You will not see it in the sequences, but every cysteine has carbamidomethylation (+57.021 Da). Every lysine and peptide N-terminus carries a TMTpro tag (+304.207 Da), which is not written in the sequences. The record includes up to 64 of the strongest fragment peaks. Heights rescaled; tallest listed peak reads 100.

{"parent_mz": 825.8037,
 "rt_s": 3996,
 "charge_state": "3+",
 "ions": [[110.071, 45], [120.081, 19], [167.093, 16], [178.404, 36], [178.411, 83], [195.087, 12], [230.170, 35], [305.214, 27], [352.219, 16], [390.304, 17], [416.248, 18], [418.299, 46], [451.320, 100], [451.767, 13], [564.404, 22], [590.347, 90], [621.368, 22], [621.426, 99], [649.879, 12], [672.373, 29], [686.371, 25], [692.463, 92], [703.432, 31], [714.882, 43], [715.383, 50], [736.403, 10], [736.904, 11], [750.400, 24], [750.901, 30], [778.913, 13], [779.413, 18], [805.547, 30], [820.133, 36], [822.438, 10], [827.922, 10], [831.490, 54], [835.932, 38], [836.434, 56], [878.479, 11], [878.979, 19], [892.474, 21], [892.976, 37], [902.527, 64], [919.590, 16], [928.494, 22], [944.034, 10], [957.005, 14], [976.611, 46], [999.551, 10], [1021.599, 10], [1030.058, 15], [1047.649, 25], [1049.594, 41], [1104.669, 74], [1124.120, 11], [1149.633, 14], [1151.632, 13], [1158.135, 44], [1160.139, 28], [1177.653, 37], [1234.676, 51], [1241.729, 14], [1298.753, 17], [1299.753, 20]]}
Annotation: 451.320 -> y1, 564.404 -> y2, 621.426 -> y3, 692.463 -> y4, 805.547 -> y5, 919.590 -> y6, 976.611 -> y7, 1047.649 -> y8, 1104.669 -> y9, 1241.729 -> y10, 621.368 -> y10 2+, 1298.753 -> y11, 649.879 -> y11 2+, 418.299 -> b1, 590.347 -> b3, 703.432 -> b4, 831.490 -> b5, 902.527 -> b6, 1049.594 -> b7, 1177.653 -> b8, 1234.676 -> b9, 686.371 -> b10 2+, 714.882 -> b11 2+, 750.400 -> b12 2+, 778.913 -> b13 2+, 835.932 -> b14 2+, 892.474 -> b15 2+, 878.479 -> y15-NH3 2+, 390.304 -> a1, 1021.599 -> a7, 820.133 -> precursor-NH3 3+, 167.093 -> int. GH-CO, 195.087 -> int. GH, 110.071 -> imm(H), 120.081 -> imm(F), 305.214 -> whole tag, 715.383 -> b11 2+ M+1, 750.901 -> b12 2+ M+1, 779.413 -> b13 2+ M+1, 836.434 -> b14 2+ M+1, 878.979 -> y15-NH3 2+ M+1, 892.976 -> b15 2+ M+1, 1299.753 -> y11 M+1
ID: IGDLQAFQGHGAGNLAGLK
Probability correct: 99%
Competing matches: none close
Calculated mass: 2474.3891 Da | Error: +0.1 ppm | Intensity explained: 78% | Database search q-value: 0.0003 | Measured neutral mass: 2474.389 Da | Residues the ladder does not order: G2-D3

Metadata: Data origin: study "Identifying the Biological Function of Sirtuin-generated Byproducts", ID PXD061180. The sample was obtained from Homo sapiens. Recorded for this sample: strain: HCT116; material: cell lysate; extract: soluble fraction after 48-58 °C heat gradient; multiplexed treatments: water control, O-acetyl-ADP-ribose, ADP-ribose, nicotinamide, NAD, AMP (1 mM each). Digested with trypsin. Fragmentation by HCD; spectra measured on Orbitrap Fusion Lumos.